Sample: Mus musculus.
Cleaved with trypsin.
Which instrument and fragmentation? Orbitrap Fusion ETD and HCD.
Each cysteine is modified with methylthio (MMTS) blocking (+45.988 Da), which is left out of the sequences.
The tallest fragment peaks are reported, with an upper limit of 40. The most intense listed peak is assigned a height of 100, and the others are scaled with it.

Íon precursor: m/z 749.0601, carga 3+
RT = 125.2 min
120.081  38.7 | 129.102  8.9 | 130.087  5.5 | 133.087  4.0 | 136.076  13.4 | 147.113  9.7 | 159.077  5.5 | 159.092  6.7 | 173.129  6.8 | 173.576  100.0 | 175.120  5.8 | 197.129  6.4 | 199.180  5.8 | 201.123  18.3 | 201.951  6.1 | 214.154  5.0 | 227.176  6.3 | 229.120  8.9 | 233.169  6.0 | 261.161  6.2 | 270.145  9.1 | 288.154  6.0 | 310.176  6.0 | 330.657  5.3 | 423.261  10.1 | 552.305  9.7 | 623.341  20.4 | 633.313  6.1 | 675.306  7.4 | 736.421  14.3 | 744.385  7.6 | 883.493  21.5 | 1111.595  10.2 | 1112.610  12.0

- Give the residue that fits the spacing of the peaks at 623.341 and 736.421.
  Gap 113.080: leucine or isoleucine (L/I), residue mass 113.084.

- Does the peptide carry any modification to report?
  None.

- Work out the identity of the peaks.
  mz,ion
120.081,F immonium
129.102,y1-H2O
130.087,y1-NH3
136.076,Y immonium
147.113,y1
173.129,SL-CO internal
201.123,SL internal
229.120,LD internal
261.161,LF internal
270.145,b3-H2O
288.154,b3
310.176,y2
423.261,y3
552.305,y4
623.341,y5
675.306,b6-H2O
736.421,y6
883.493,y7
1111.595,y9

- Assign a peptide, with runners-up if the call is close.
  SSLFEELQSLDIFLAELYK
Confidence: almost certain, 98%
Alternatives: none found

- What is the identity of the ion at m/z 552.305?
  It is y4 at m/z 552.305: the last 4 residues (ELYK), charge 1+.

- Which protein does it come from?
  Cytosolic purine 5'-nucleotidase (Nt5c2, Q3V1L4), residues 386 to 404.